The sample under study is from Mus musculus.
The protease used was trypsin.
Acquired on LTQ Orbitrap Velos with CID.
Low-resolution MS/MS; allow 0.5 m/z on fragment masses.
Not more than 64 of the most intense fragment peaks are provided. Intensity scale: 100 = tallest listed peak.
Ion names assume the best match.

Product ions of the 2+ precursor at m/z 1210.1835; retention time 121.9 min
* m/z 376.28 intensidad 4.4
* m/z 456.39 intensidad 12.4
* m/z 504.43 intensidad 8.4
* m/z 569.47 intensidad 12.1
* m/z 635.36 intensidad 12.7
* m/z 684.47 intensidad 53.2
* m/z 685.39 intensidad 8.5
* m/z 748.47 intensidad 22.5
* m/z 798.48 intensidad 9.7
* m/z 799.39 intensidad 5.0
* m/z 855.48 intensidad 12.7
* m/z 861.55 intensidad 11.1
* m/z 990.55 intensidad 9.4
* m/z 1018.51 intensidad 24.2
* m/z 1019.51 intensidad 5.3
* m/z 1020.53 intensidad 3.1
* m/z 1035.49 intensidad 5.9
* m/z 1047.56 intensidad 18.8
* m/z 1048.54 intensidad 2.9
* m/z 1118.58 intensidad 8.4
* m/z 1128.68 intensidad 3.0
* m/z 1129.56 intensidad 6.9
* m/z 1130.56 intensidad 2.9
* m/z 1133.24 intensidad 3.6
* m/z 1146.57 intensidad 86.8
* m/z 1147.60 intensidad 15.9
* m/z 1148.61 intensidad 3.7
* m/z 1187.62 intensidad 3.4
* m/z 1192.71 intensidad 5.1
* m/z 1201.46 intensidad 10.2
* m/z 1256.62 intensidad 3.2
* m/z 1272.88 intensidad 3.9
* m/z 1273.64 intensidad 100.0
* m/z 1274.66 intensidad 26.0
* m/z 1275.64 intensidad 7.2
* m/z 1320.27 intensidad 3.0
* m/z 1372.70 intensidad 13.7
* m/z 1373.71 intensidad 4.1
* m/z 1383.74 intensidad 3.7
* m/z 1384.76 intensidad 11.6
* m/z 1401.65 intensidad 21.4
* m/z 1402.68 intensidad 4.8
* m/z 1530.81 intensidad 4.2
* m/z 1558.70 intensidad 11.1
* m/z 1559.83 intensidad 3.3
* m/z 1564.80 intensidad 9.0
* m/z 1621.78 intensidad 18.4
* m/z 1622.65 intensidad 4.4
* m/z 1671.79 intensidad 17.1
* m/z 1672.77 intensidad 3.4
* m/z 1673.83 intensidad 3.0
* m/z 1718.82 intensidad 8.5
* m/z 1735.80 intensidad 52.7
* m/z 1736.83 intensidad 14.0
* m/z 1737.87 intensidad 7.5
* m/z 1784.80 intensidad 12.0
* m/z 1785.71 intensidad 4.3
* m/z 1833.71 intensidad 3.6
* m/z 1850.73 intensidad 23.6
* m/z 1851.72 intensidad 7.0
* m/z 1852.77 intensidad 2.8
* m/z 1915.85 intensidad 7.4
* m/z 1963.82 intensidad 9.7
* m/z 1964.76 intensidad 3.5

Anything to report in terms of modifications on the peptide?
Yes, namely a TMT 6/10/11-plex tag on the N-terminus and a TMT 6/10/11-plex tag on K16.

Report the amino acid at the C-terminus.
The residue is lysine (K).

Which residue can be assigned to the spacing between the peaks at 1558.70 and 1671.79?
The residue mass of leucine or isoleucine (L/I) is 113.08, which matches the gap of 113.09.

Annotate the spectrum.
{"376.28": "y1 +K[TMT6plex]", "504.43": "y2 +Q", "635.36": "y3 +M", "748.47": "y4 +L", "861.55": "y5 +I", "1047.56": "y6 +W", "1273.64": "y8 +PE", "1401.65": "y9 +Q", "1564.80": "y10 +Y", "1621.78": "y11 +G", "1735.80": "y12 +N", "1850.73": "y13 +D", "1963.82": "y14 +I", "456.39": "b2 +[TMT6plex]-IL", "569.47": "b3 +I", "684.47": "b4 +D", "798.48": "b5 +N", "855.48": "b6 +G", "1018.51": "b7 +Y", "1146.57": "b8 +Q", "1372.70": "b10 +PE", "1558.70": "b11 +W", "1671.79": "b12 +I", "1784.80": "b13 +L", "1915.85": "b14 +M", "1256.62": "y8-NH3", "1383.74": "y9-H2O", "1384.76": "y9-NH3", "1718.82": "y12-NH3", "1128.68": "b8-H2O", "1129.56": "b8-NH3", "990.55": "a7", "1118.58": "a8", "1530.81": "a11", "685.39": "b4+i", "799.39": "b5+i", "1019.51": "b7+i", "1048.54": "y6+i", "1130.56": "b8-NH3+i", "1147.60": "b8+i", "1274.66": "y8+i", "1373.71": "b10+i", "1402.68": "y9+i", "1559.83": "b11+i", "1622.65": "y11+i", "1672.77": "b12+i", "1736.83": "y12+i", "1785.71": "b13+i", "1851.72": "y13+i", "1964.76": "y14+i"}

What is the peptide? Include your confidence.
{"[TMT6plex]-ILIDNGYQPEWILMQK[TMT6plex]": "secure, 99%"}

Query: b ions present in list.
b2, b3, b4, b5, b6, b7, b8, b10, b11, b12, b13 and b14.

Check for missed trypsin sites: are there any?
No missed sites.

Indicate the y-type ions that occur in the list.
y1, y2, y3, y4, y5, y6, y8, y9, y10, y11, y12, y13 and y14.